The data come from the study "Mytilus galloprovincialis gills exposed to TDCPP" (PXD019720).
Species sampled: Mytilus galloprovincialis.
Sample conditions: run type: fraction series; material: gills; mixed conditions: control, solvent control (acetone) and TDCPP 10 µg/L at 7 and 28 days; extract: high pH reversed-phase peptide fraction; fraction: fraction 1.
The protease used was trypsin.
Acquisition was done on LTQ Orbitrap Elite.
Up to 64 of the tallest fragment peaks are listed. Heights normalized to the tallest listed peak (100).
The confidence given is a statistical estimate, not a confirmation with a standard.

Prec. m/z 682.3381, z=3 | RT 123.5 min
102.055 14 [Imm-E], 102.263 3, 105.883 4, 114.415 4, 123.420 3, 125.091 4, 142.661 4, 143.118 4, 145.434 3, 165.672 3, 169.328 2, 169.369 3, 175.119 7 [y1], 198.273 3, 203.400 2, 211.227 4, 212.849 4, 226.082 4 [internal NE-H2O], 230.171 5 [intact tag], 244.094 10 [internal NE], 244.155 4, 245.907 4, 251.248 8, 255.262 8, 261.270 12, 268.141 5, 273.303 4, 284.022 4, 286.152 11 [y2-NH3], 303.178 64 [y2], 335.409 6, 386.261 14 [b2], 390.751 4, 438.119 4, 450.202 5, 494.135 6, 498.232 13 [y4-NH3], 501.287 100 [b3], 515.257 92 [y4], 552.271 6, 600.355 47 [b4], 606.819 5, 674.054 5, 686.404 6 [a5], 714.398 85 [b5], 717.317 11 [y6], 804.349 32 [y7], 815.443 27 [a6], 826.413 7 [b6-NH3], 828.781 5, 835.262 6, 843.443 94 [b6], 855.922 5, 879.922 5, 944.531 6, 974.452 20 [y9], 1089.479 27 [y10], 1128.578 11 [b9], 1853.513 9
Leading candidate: (tmt)-GVDVNELN(deam)GISSDPDQR - 99%
PTMs: a TMT 6/10/11-plex tag on the N-terminus and deamidation on N8; Bond coverage: 13 of 16; Protein match: VWFA domain-containing protein (MGAL_10B052808, A0A8B6CB10); Precursor neutral mass: 2043.992 Da; Order not shown by the fragments: G1-V2, S12-D13, P14-D15